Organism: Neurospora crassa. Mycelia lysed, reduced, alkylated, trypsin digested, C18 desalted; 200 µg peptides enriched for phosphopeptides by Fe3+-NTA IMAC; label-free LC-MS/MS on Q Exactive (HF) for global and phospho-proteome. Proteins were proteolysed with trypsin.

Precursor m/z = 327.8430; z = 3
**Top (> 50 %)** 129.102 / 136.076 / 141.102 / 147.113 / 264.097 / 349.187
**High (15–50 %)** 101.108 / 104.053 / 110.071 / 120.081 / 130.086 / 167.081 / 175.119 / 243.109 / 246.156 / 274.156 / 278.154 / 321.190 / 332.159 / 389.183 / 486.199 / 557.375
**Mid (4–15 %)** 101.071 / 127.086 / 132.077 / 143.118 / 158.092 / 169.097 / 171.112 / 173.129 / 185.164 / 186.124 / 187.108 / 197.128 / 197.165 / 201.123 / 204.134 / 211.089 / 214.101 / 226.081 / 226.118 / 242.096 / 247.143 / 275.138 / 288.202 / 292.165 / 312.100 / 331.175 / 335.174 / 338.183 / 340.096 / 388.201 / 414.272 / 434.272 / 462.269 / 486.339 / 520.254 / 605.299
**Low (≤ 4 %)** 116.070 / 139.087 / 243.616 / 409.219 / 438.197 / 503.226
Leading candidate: KYGLNQMK
Confidence in the match: secure
Formula: C43H72N12O12S; Calculated mass: 980.5113 Da; Precursor mass error: -4.2 ppm; Share of listed intensity explained: 46%; Cleavages seen: 5 of 7; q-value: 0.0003; Taxon: Neurospora crassa; Residues the ladder does not order: K1-Y2, N5-Q6
Peak assignments: imm Q (101.071); a1 (101.108); imm M (104.053); y1-18 (129.102); y1-17 (130.086); imm Y (136.076); y1 (147.113); b2-18 (274.156); b2-17 (275.138); y2 (278.154); b2 (292.165); a3 (321.190); b3-18 (331.175); b3-17 (332.159); b3 (349.187); y3-18 (388.201); y3-17 (389.183); b4 (462.269); y4-17 (503.226); y4 (520.254)